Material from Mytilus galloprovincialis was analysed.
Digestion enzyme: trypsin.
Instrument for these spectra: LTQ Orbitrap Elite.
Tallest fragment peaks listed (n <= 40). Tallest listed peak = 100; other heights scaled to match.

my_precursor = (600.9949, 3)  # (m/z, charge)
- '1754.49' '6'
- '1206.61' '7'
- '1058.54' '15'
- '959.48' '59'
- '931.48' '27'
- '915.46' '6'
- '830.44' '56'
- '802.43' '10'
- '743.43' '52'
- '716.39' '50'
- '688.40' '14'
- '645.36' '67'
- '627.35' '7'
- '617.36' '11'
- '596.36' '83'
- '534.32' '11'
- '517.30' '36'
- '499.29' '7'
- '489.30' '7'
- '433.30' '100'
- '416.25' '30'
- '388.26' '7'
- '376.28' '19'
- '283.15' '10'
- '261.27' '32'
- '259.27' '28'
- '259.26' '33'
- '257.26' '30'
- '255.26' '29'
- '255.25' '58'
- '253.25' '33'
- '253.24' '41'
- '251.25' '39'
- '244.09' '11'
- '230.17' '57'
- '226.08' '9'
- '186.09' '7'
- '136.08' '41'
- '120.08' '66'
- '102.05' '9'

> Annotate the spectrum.
376.28 = y1 | 433.30 = y2 | 596.36 = y3 | 743.43 = y4 | 416.25 = b1 | 517.30 = b2 | 645.36 = b3 | 716.39 = b4 | 830.44 = b5 | 959.48 = b6 | 1058.54 = b7 | 499.29 = b2-18 | 627.35 = b3-18 | 388.26 = a1 | 489.30 = a2 | 617.36 = a3 | 688.40 = a4 | 802.43 = a5 | 931.48 = a6 | 186.09 = internal AN | 226.08 = internal NE-18 | 244.09 = internal NE | 102.05 = immonium E | 120.08 = immonium F | 136.08 = immonium Y | 230.17 = tag ion

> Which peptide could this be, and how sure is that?
[+229.1629]-WTQANEVFYGK[+229.1629]
How sure: near certain
Close rivals: none found

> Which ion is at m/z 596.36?
The peak at m/z 596.36 comes from y3, that is, the last 3 residues (YGK), charge 1+.

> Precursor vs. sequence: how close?
That is an error of +0.9 ppm, since the calculated m/z is 600.9943.